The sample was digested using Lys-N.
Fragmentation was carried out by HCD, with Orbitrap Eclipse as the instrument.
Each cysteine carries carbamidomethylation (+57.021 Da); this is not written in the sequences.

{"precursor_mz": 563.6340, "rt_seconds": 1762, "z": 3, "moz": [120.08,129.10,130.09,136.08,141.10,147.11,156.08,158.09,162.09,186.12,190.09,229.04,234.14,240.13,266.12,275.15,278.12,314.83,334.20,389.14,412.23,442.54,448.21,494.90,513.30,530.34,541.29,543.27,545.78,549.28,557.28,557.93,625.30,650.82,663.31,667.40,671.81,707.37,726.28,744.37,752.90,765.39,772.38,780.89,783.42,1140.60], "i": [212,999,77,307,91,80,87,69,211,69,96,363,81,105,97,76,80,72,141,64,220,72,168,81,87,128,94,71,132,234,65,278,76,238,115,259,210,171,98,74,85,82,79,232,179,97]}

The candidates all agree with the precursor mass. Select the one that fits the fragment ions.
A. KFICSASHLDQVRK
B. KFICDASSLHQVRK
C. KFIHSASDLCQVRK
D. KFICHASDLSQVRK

The peptide is KFICDASSLHQVRK (B).

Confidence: 0.99
What each peak is:
- y1, 147.11
- y4, 530.34
- y5, 667.40
- y5(2+), 334.20
- y9(2+), 513.30
- y10, 1140.60
- y11(2+), 650.82
- y12(2+), 707.37
- y13(2+), 780.89
- b4, 549.28
- b4(2+), 275.15
- y1-H2O, 129.10
- y1-NH3, 130.09
- y13-NH3(2+), 772.38
- b3-H2O(2+), 186.12
- Imm-F, 120.08